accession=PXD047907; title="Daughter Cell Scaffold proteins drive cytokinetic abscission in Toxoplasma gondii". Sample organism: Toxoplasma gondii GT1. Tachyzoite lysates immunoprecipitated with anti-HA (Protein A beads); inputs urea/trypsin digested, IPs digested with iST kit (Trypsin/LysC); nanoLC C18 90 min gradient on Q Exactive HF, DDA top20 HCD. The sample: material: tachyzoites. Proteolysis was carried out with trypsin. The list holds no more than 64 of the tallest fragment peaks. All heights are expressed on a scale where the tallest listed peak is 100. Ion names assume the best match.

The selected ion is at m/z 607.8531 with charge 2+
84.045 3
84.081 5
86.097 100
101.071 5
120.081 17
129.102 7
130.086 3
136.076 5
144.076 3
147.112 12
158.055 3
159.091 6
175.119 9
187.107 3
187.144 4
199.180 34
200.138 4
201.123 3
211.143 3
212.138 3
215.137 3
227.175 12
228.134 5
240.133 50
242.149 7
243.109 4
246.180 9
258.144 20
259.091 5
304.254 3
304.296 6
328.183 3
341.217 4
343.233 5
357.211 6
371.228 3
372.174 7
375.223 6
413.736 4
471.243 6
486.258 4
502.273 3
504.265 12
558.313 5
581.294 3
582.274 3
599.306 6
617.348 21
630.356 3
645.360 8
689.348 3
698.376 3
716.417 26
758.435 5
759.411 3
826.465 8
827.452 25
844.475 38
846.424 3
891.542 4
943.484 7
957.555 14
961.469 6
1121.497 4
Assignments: 147.112 -> y1 +K, 246.180 -> y2 +V, 375.223 -> y3 +E, 504.265 -> y4 +E, 617.348 -> y5 +I, 716.417 -> y6 +V, 844.475 -> y7 +Q, 957.555 -> y8 +I, 258.144 -> b3 +GSL, 371.228 -> b4 +I, 129.102 -> y1-H2O, 130.086 -> y1-NH3, 357.211 -> y3-H2O, 486.258 -> y4-H2O, 826.465 -> y7-H2O, 827.452 -> y7-NH3, 413.736 -> y7-H2O^2+, 240.133 -> b3-H2O, 343.233 -> a4, 199.180 -> internal LI-CO, 200.138 -> internal QV-CO, 201.123 -> internal SL, 227.175 -> internal LI, 228.134 -> internal QV, 242.149 -> internal IQ, 259.091 -> internal EE, 341.217 -> internal IQV, 372.174 -> internal IEE, 471.243 -> internal VIEE, 84.045 -> Imm-E-H2O, 84.081 -> Imm-K-NH3, 86.097 -> Imm-L/I, 101.071 -> Imm-Q
Matches:
  GSLIQVIEEVK [0.99]
Theoretical neutral mass: 1213.6918 Da; Explained intensity: 77%; Bond coverage: 8 of 10; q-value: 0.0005; From protein: Phosphatidylinositol 3-and 4-kinase (TGGT1_276170, S7VW73); Location: 139-149; Neutral mass: 1213.692 Da